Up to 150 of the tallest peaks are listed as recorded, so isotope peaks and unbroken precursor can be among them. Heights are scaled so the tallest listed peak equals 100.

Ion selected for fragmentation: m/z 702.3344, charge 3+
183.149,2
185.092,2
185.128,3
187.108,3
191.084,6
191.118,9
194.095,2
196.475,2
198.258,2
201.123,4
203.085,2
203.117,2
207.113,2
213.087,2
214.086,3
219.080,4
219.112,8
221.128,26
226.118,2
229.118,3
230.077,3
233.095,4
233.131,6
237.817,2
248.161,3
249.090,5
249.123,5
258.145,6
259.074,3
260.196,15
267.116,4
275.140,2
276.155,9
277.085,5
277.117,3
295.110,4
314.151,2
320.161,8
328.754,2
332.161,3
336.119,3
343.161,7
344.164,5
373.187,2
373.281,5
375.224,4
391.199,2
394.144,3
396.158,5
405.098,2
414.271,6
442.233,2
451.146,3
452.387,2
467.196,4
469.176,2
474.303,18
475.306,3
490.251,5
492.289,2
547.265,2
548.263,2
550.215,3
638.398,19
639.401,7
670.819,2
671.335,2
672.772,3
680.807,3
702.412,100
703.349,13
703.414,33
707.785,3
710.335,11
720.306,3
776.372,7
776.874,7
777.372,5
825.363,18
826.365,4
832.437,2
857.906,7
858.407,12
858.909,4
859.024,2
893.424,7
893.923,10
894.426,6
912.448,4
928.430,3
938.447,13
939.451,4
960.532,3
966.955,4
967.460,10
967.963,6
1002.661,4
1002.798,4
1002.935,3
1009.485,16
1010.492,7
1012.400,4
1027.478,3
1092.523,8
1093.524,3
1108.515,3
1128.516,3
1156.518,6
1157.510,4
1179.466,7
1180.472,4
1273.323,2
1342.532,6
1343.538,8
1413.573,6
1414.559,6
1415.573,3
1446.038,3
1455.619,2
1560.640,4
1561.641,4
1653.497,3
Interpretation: TAFAYGGNRYGDEQSDILK
Assignment confidence: very likely
Next best: -
Chemical formula: C92H137N25O32 | Calculated monoisotopic mass: 2103.9861 Da | Mass error: -2.3 ppm | Intensity explained: 16% | Bonds covered: 8 of 18 | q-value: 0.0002 | Protein match: magnesium chelatase (CT1955, H2VFJ5) | Residues: 1092-1110 | Observed mass: 2103.981 Da | Order not fixed by the main ion series: T1-A2, G6-R9, Y10-D12, E13-D16, L18-K19
Peaks accounted for: 260.196 y2 | 320.161 b3 | 373.187 b4-18 | 373.281 y3 | 391.199 b4 | 776.372 y14^2 | 776.874 y14^2 13C | 777.372 y14^2 13C2 | 832.437 y7 | 857.906 y15^2 | 858.407 y15^2 13C | 858.909 y15^2 13C2 | 893.424 y16^2 | 893.923 y16^2 13C | 894.426 y16^2 13C2 | 938.447 b9 | 939.451 b9 13C | 966.955 y17^2
Probably co-isolated: TFM[Oxidation]ALDGYDVEK, charge 2, m/z 702.82; its peaks: 249.123 b2 | 276.155 y2 | 375.224 y3 | 396.158 b3 | 467.196 b4 | 490.251 y4 | 710.335 y6 | 825.363 y7 | 1009.485 y9 | 1156.518 y10

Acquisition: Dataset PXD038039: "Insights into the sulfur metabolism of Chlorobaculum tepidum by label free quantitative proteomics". The sample material stems from Chlorobaculum tepidum TLS. Protein digestion was performed with trypsin. Fragmentation: HCD.